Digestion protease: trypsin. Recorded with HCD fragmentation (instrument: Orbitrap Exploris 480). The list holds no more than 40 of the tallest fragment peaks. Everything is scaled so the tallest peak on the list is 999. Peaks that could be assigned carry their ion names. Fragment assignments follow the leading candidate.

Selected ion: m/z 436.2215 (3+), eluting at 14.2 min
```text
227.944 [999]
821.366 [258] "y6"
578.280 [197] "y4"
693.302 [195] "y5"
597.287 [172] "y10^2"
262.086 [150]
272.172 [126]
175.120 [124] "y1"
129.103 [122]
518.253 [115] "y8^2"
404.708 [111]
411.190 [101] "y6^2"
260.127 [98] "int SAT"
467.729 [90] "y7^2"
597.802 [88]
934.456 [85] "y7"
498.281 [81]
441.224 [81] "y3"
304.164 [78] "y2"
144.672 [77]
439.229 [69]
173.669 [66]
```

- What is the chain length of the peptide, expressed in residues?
  11 residues in total.

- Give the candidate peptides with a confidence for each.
  ISATLQDHHER
Estimated confidence: confident, 99%

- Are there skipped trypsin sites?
  No, none.

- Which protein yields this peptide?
  Vacuolar protein sorting-associated protein 51 homolog (Vps51, G5B6L9, Heterocephalus glaber), residues 152 to 162.

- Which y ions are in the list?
  y1, y2, y3, y4, y5, y6, y7, y8 and y10.

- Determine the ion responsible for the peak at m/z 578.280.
  The ion at m/z 578.280 is y4, corresponding to the last 4 residues (HHER), charge 1+.